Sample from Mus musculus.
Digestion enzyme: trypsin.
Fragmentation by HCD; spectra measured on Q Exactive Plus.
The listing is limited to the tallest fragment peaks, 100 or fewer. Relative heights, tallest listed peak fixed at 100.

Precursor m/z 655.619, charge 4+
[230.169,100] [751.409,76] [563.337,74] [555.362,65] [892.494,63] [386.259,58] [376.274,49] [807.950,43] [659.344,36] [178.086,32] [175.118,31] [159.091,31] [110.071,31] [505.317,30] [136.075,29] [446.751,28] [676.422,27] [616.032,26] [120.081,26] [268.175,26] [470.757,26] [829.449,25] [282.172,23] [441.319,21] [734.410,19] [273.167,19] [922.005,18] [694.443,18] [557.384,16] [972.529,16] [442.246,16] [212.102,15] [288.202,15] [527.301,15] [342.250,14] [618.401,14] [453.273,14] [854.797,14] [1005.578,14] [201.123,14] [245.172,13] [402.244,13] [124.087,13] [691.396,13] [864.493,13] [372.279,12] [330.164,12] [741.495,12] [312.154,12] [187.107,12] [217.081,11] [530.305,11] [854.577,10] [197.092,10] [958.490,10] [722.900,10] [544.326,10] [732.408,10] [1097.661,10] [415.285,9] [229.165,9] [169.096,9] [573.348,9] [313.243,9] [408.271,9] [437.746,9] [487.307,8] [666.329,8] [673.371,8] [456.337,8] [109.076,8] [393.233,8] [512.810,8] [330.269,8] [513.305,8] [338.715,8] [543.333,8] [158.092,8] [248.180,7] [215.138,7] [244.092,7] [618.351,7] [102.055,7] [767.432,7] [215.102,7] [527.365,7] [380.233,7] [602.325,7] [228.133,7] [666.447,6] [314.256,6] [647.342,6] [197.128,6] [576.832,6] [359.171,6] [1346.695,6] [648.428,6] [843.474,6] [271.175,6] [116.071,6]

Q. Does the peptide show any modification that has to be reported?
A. Yes. On the peptide: a TMT 6/10/11-plex tag on the N-terminus, acetylation on K2 and a TMT 6/10/11-plex tag on K9.

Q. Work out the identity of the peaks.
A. 102.055 is imm(E) | 136.075 is imm(Y) | 158.092 is y1-NH3 | 175.118 is y1 | 228.133 is internal GLG | 230.169 is whole tag | 271.175 is y2-NH3 | 273.167 is b2-H2O(2+) | 282.172 is b2(2+) | 288.202 is y2 | 312.154 is internal ITD-H2O | 330.164 is internal ITD | 338.715 is b3(2+) | 380.233 is b4-H2O(2+) | 393.233 is b1 | 402.244 is y3 | 437.746 is b5-H2O(2+) | 446.751 is b5(2+) | 544.326 is internal GK(tmt)E | 563.337 is b2 | 602.325 is y5 | 648.428 is a3 | 659.344 is y6 | 673.371 is internal GK(tmt)EE | 676.422 is b3 | 722.900 is y11(2+) | 751.409 is y12(2+) | 807.950 is y13(2+) | 829.449 is y8 | 864.493 is y14(2+) | 892.494 is b5 | 922.005 is y15(2+) | 958.490 is y9 | 972.529 is y16(2+) | 1005.578 is b6

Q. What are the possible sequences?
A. (tmt)-YK(ac)ITDIIGK(tmt)EEGLGAENLR (prob. 90%)